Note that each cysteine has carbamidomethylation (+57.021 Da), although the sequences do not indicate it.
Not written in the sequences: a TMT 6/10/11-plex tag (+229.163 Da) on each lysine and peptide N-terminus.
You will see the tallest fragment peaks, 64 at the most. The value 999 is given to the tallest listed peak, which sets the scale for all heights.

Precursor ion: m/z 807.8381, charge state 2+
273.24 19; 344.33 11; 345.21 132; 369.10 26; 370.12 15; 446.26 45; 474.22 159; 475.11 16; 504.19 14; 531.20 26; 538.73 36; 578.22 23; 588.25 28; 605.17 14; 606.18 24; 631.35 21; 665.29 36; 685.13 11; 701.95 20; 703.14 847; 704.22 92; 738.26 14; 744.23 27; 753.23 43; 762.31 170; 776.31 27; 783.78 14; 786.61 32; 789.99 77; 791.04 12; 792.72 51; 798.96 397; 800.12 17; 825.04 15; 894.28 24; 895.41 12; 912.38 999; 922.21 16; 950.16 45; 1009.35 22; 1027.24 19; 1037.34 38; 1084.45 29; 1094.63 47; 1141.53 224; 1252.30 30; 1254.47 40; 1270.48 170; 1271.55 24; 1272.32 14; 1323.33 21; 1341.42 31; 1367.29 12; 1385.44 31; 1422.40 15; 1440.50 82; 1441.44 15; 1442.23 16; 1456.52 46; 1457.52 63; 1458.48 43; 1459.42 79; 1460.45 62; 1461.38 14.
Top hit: DEGGDSCSGCSVR (99%)
Elemental formula: C57[13C]4H100N19[15N]O27S2
Bond coverage: 10 of 12
Protein match: WD repeat and FYVE domain-containing protein 3 (Wdfy3, Q6VNB8)
Protein's organism: Mus musculus
Measured neutral mass: 1613.662 Da
Peaks accounted for:
273.24 19 unassigned; 344.33 11 unassigned; 345.21 132 b(1); 369.10 26 unassigned; 370.12 15 unassigned; 446.26 45 a(2); 474.22 159 b(2); 475.11 16 b(2) 13C; 504.19 14 unassigned; 531.20 26 b(3); 538.73 36 unassigned; 578.22 23 y(5); 588.25 28 b(4); 605.17 14 unassigned; 606.18 24 unassigned; 631.35 21 unassigned; 665.29 36 y(6); 685.13 11 unassigned; 701.95 20 unassigned; 703.14 847 b(5); 704.22 92 b(5) 13C; 738.26 14 unassigned; 744.23 27 unassigned; 753.23 43 unassigned; 762.31 170 a(6); 776.31 27 unassigned; 783.78 14 unassigned; 786.61 32 unassigned; 789.99 77 unassigned; 791.04 12 unassigned; 792.72 51 unassigned; 798.96 397 prec-18(2+); 800.12 17 unassigned; 825.04 15 unassigned; 894.28 24 y(8)-18; 895.41 12 unassigned; 912.38 999 y(8); 922.21 16 unassigned; 950.16 45 unassigned; 1009.35 22 unassigned; 1027.24 19 unassigned; 1037.34 38 b(8); 1084.45 29 y(10); 1094.63 47 unassigned; 1141.53 224 y(11); 1252.30 30 unassigned; 1254.47 40 b(10); 1270.48 170 y(12); 1271.55 24 y(12) 13C; 1272.32 14 unassigned; 1323.33 21 unassigned; 1341.42 31 b(11); 1367.29 12 unassigned; 1385.44 31 unassigned; 1422.40 15 unassigned; 1440.50 82 b(12); 1441.44 15 b(12) 13C; 1442.23 16 unassigned; 1456.52 46 unassigned; 1457.52 63 unassigned; 1458.48 43 unassigned; 1459.42 79 unassigned; 1460.45 62 unassigned; 1461.38 14 unassigned.

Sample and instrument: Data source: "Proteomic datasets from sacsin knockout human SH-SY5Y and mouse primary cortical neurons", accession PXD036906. Species: Mus musculus. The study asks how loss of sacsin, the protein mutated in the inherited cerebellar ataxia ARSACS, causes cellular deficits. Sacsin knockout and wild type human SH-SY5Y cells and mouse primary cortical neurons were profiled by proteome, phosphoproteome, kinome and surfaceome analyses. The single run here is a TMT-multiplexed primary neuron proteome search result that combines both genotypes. The protease here was trypsin. Fragment ions were generated by CID. Fragment tolerance: 0.5 m/z.